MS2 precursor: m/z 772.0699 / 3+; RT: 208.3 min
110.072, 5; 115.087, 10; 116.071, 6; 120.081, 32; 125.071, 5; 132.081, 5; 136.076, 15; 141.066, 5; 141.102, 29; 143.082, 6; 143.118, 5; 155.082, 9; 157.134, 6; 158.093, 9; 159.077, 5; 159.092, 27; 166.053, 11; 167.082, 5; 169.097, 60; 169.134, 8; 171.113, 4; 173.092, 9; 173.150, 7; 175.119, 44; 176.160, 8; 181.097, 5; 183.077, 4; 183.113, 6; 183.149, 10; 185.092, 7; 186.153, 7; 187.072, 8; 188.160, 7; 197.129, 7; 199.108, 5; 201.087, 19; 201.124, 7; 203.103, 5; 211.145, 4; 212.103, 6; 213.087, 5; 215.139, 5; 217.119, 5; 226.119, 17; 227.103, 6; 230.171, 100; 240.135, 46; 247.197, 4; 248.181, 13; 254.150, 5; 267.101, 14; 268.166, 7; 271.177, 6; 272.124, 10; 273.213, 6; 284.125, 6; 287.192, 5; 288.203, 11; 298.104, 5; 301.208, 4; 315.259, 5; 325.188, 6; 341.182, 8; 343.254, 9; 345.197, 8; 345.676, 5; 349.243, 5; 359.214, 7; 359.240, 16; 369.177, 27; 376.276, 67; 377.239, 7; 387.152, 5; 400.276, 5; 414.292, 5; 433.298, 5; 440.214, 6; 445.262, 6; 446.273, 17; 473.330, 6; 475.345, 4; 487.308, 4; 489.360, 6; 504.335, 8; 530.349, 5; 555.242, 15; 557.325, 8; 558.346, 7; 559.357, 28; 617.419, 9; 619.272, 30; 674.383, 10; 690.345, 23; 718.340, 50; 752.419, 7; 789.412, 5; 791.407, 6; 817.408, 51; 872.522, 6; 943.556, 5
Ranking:
1) (tmt)-DC(cam)GGVVPAAEADAVVDLSALR	near certain
Mods: a TMT 6/10/11-plex tag on the N-terminus and carbamidomethylation on C2
Formula: C95[13C]4H165N26[15N]O34S
Mass error: +1.8 ppm
Bond coverage: 12 of 20
Measured neutral mass: 2313.188 Da
Peaks accounted for: 175.119 -> y1, 288.203 -> y2, 359.240 -> y3, 446.273 -> y4, 559.357 -> y5, 674.383 -> y6, 872.522 -> y8, 943.556 -> y9, 345.197 -> b1, 619.272 -> b4, 718.340 -> b5, 817.408 -> b6, 158.093 -> y1-NH3, 271.177 -> y2-NH3, 690.345 -> a5, 789.412 -> a6, 240.135 -> int PAA, 268.166 -> int VPA, 272.124 -> int AAE, 369.177 -> int PAAE, 387.152 -> int AEAD, 440.214 -> int PAAEA, 555.242 -> int PAAEAD, 230.171 -> cleaved tag

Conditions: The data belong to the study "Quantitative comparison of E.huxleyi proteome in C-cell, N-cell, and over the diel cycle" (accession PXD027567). The material is from Emiliania huxleyi. The digest was prepared with trypsin. Spectra were acquired by HCD fragmentation; the instrument was Q Exactive HF.